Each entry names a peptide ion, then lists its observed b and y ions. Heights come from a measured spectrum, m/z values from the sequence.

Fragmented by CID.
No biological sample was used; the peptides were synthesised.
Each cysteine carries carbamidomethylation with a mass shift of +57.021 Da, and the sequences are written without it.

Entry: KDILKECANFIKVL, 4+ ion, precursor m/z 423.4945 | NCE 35
132.10 381 y1
179.11 7 b3(2+)
180.14 10 y3(2+)
200.14 7 b5(3+)
231.17 33 y2
235.65 51 b4(2+)
236.68 130 y4(2+)
243.15 17 b6(3+)
244.13 16 b2
296.49 15 b7(3+)
299.70 13 b5(2+)
310.21 212 y5(2+)
320.17 65 b8(3+)
358.19 558 b9(3+)
359.27 920 y3
364.22 32 b6(2+)
367.23 115 y6(2+)
402.75 114 y7(2+)
407.21 288 b10(3+)
444.24 244 b7(2+)
445.59 119 y11(3+)
470.30 108 b4
472.35 541 y4
479.75 221 b8(2+)
483.28 22 y12(3+)
487.60 9 b12(3+)
520.63 968 b13(3+)
536.78 737 b9(2+)
547.29 13 y9(2+)
610.31 999 b10(2+)
611.34 217 y10(2+)
619.42 312 y5
666.85 33 b11(2+)
724.42 3 y12(2+)
727.43 3 b6
730.90 30 b12(2+)
733.46 48 y6
780.43 1 b13(2+)
804.50 1 y7
958.50 1 b8
964.53 1 y8
1093.57 1 y9

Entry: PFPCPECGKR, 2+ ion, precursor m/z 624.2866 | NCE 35
175.12 3 y1
245.13 55 b2
303.21 2 y2
325.16 6 y5(2+)
342.18 4 b3
360.24 4 y3
453.70 18 y7(2+)
502.21 999 b4
502.23 999 y8(2+)
520.27 27 y4
537.23 27 b9(2+)
575.76 139 y9(2+)
599.26 19 b5
728.31 3 b6
746.36 161 y6
888.34 7 b7
906.39 15 y7
945.36 19 b8
1003.44 259 y8
1073.45 29 b9

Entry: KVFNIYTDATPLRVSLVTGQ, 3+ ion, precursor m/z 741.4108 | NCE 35
228.17 1 b2
245.14 1 b4(2+)
305.15 89 y3
375.24 3 b3
383.22 4 b6(2+)
404.21 30 y4
430.25 3 y8(2+)
489.28 2 b4
517.30 18 y5
535.32 28 y10(2+)
577.30 29 b10(2+)
585.85 19 y11(2+)
602.37 13 b5
604.33 17 y6
621.36 8 y12(2+)
678.88 7 y13(2+)
682.37 8 b12(2+)
703.40 25 y7
729.40 74 y14(2+)
760.42 21 b13(2+)
765.43 11 b6
809.95 35 b14(2+)
810.93 23 y15(2+)
853.47 84 b15(2+)
859.50 5 y8
866.48 11 b7
867.48 15 y16(2+)
910.01 194 b16(2+)
924.50 9 y17(2+)
959.54 999 b17(2+)
972.58 8 y9
981.50 29 b8
1010.07 350 b18(2+)
1038.58 325 b19(2+)
1052.54 20 b9
1069.64 22 y10
1153.59 19 b10
1170.68 5 y11
1241.72 1 y12
1250.64 1 b11
1363.73 1 b12

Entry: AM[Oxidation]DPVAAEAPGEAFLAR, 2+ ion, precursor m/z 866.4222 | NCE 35
246.16 7 y2
334.11 80 b3
359.24 39 y3
430.73 2 y8(2+)
431.16 20 b4
466.25 27 y9(2+)
506.31 78 y4
530.23 135 b5
566.29 2 y11(2+)
577.35 300 y5
601.27 355 b6
651.35 4 y13(2+)
672.30 429 b7
699.87 339 y14(2+)
706.39 31 y6
757.39 125 y15(2+)
763.41 47 y7
801.34 563 b8
830.90 13 y16(2+)
860.46 879 y8
872.38 81 b9
931.50 999 y9
969.43 16 b10
1026.46 11 b11
1060.54 793 y10
1131.58 729 y11
1155.50 64 b12
1202.62 473 y12
1226.54 52 b13
1301.68 25 y13
1373.60 44 b14
1398.74 150 y14
1486.69 34 b15
1513.76 68 y15
1557.73 46 b16

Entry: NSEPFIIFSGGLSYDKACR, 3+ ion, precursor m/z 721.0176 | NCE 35
202.08 20 b2
267.64 52 y4(2+)
325.16 4 y5(2+)
331.12 469 b3
335.15 6 y2
406.19 14 y3
406.69 14 y6(2+)
428.18 17 b4
450.21 22 y7(2+)
506.75 14 y8(2+)
534.28 40 y4
535.26 65 y9(2+)
563.77 152 y10(2+)
575.25 40 b5
607.29 231 y11(2+)
649.31 58 y5
680.82 847 y12(2+)
688.33 165 b6
737.36 999 y13(2+)
793.90 347 y14(2+)
801.41 63 b7
812.37 23 y6
867.44 300 y15(2+)
878.43 10 b16(2+)
899.40 30 y7
913.95 11 b17(2+)
948.48 18 b8
993.97 35 b18(2+)
1012.49 6 y8
1024.00 151 y18(2+)
1035.51 14 b9
1069.51 11 y9
1092.54 12 b10
1126.53 9 y10
1149.56 6 b11
1213.56 11 y11
1262.64 2 b12
1349.67 5 b13
1360.63 4 y12
1473.72 3 y13
1627.76 1 b15

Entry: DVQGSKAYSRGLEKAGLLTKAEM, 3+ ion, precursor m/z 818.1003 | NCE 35
279.10 8 y2
290.14 2 y5(2+)
308.16 6 b6(2+)
343.16 53 b3
350.14 13 y3
400.18 43 b4
403.23 8 y7(2+)
425.21 13 b8(2+)
467.26 6 y9(2+)
468.72 6 b9(2+)
478.23 120 y4
487.21 51 b5
531.30 37 y10(2+)
575.29 18 b11(2+)
579.28 155 y5
615.31 52 b6
631.83 24 b12(2+)
652.37 34 y12(2+)
686.35 91 b7
692.36 123 y6
696.35 426 b13(2+)
758.93 181 y14(2+)
760.40 368 b14(2+)
795.92 333 b15(2+)
802.45 70 y15(2+)
805.45 47 y7
824.43 60 b16(2+)
849.41 38 b8
862.47 168 y8
880.97 549 b17(2+)
883.98 106 y16(2+)
919.50 450 y17(2+)
933.51 173 y9
936.44 68 b9
937.51 599 b18(2+)
983.54 141 y18(2+)
988.03 479 b19(2+)
1027.06 242 y19(2+)
1052.08 423 b20(2+)
1055.57 999 y20(2+)
1061.60 122 y10
1087.60 337 b21(2+)
1092.54 28 b10
1119.60 286 y21(2+)
1149.56 16 b11
1152.12 155 b22(2+)
1190.64 29 y11
1262.65 26 b12
1303.73 5 y12
1360.75 44 y13
1391.69 53 b13
1516.85 1 y14
1519.79 8 b14
1590.82 7 b15
1603.88 3 y15
1647.84 1 b16
1760.93 3 b17
1766.95 1 y16
1874.01 1 b18

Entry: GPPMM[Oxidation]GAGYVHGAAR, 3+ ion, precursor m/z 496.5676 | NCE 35
155.08 31 b2
159.10 9 y3(2+)
175.12 8 y1
246.16 2 y2
252.13 10 b3
256.14 19 y5(2+)
305.67 6 y6(2+)
317.19 3 y3
374.21 34 y4
383.17 22 b4
387.21 12 y7(2+)
415.72 21 y8(2+)
451.24 27 y9(2+)
479.75 76 y10(2+)
511.27 29 y5
530.21 24 b5
553.26 65 y11(2+)
557.74 40 b11(2+)
586.25 10 b12(2+)
587.23 13 b6
610.34 17 y6
618.78 80 y12(2+)
657.29 14 b14(2+)
658.27 25 b7
667.31 999 y13(2+)
715.29 8 b8
773.41 3 y7
830.43 4 y8
878.35 17 b9
901.46 1 y9
958.49 7 y10
977.42 8 b10
1105.52 2 y11